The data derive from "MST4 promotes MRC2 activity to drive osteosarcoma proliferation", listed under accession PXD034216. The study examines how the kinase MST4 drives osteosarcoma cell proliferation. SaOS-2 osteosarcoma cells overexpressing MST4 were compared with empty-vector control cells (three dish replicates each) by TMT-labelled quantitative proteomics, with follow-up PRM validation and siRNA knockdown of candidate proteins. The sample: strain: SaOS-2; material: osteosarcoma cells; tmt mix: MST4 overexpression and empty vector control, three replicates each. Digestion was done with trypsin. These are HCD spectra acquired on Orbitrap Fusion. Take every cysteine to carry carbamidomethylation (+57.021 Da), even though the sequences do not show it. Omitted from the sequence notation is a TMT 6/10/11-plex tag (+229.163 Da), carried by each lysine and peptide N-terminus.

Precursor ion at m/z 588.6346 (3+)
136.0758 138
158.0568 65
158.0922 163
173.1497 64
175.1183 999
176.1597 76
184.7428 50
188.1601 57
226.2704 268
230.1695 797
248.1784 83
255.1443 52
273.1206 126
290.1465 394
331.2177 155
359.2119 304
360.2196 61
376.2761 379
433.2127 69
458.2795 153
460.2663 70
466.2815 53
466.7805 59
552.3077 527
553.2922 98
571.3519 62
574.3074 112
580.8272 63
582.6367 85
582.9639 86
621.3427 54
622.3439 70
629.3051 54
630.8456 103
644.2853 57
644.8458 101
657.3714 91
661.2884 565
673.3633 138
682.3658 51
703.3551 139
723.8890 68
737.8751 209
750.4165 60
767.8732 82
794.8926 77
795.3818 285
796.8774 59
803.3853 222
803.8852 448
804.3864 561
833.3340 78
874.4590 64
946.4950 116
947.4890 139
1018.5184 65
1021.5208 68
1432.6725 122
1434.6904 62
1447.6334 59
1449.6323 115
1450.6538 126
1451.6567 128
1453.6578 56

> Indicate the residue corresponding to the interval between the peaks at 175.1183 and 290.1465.
The spacing of 115.0282 matches aspartate (D), whose residue mass is 115.0269.

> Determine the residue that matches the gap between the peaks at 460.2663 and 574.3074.
Taking the difference yields 114.0411, in agreement with asparagine (N), residue mass 114.0429.

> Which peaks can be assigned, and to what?
158.0922 y1-17 | 175.1183 y1 | 230.1695 tag ion | 273.1206 y2-17 | 290.1465 y2 | 331.2177 a1 | 359.2119 b1 | 460.2663 b2 | 466.2815 b4^2 | 466.7805 b4^2 iso1 | 552.3077 b6^2 | 574.3074 b3 | 580.8272 b7^2 | 582.6367 parent-18^3 | 582.9639 parent-17^3 | 644.8458 b8^2 | 661.2884 y6 | 673.3633 b9^2 | 703.3551 y11^2 | 737.8751 b10^2 | 795.3818 b11^2 | 833.3340 y8

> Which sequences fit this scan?
ETNKGN(+0.98)GQGEDR
Assignment confidence: 0.98

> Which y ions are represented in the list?
y1, y2, y6, y8 and y11.

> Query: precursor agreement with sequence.
The calculated value is m/z 588.6357, and the resulting error is -1.8 ppm.

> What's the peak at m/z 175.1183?
m/z 175.1183 is due to y1, that is, the last residue (R), charge 1+.

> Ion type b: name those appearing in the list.
b1, b2, b3, b4, b6, b7, b8, b9, b10 and b11.